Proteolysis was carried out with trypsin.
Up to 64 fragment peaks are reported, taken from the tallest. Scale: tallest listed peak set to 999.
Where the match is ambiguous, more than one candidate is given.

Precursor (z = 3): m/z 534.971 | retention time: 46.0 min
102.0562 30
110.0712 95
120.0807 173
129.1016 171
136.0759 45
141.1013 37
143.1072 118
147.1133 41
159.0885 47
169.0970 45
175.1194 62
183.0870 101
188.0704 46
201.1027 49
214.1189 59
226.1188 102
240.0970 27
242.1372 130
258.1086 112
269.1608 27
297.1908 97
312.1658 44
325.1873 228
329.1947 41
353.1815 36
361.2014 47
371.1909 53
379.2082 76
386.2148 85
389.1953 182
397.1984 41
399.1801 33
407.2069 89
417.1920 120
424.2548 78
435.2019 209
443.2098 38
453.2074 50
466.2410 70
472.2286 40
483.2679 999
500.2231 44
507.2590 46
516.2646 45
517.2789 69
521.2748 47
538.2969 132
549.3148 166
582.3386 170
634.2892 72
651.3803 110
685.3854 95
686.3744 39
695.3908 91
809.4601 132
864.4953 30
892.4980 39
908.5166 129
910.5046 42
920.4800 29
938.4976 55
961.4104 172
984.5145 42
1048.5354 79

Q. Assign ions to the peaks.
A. 175.1194 y1, 329.1947 y3, 386.2148 y4, 483.2679 y5, 242.1372 y5++, 582.3386 y6, 809.4601 y8, 908.5166 y9, 258.1086 b3, 371.1909 b4, 312.1658 y3-NH3, 466.2410 y5-NH3, 240.0970 b3-H2O, 353.1815 b4-H2O, 521.2748 b6-H2O, 102.0562 a1, 226.1188 int PAG, 325.1873 int PAGV, 424.2548 int NIVP, 538.2969 int PAGVVN

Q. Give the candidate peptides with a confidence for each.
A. EAGIPAGVVNIVPGPGR
Confidence in the match: 99%
Could also be: none

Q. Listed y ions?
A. y1, y3, y4, y5, y6, y8 and y9.